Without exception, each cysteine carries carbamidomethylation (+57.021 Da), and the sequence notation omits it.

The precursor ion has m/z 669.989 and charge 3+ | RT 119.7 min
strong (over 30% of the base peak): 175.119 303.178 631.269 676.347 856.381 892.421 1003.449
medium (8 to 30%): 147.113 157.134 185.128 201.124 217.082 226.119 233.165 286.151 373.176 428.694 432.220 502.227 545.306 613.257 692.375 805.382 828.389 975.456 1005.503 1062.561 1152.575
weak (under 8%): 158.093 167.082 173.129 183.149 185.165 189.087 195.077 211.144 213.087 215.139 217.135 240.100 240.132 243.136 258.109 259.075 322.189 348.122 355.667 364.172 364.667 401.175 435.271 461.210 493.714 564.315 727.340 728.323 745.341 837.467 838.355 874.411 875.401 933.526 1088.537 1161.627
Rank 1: ETREDPQFISEMIEQR
Confidence: 0.99
Elemental formula: C84H134N24O31S; Calculated mass: 2006.9368 Da; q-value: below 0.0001; Measured neutral mass: 2006.945 Da; Order not shown by the fragments: E1-D5
Fragment assignments:
m/z 175.119: y1
m/z 303.178: y2
m/z 432.220: y3
m/z 545.306: y4
m/z 676.347: y5
m/z 805.382: y6
m/z 892.421: y7
m/z 1005.503: y8
m/z 1152.575: y9
m/z 631.269: b5
m/z 728.323: b6
m/z 364.667: b6++
m/z 856.381: b7
m/z 428.694: b7++
m/z 1003.449: b8
m/z 502.227: b8++
m/z 158.093: y1-NH3
m/z 286.151: y2-NH3
m/z 874.411: y7-H2O
m/z 875.401: y7-NH3
m/z 213.087: b2-H2O
m/z 613.257: b5-H2O
m/z 493.714: b8-NH3++
m/z 828.389: a7
m/z 975.456: a8
m/z 173.129: internal-IS-CO
m/z 189.087: internal-SE-CO
m/z 201.124: internal-IS
m/z 215.139: internal-IE-CO
m/z 217.082: internal-SE
m/z 226.119: internal-PQ
m/z 240.100: internal-EQ-H2O
m/z 243.136: internal-IE
m/z 258.109: internal-EQ
m/z 348.122: internal-SEM
m/z 401.175: internal-RED
m/z 461.210: internal-ISEM

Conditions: Species in the dataset: Caenorhabditis elegans and Homo sapiens. Proteolysis was carried out with trypsin. Instrument: Q Exactive HF (fragmentation by HCD).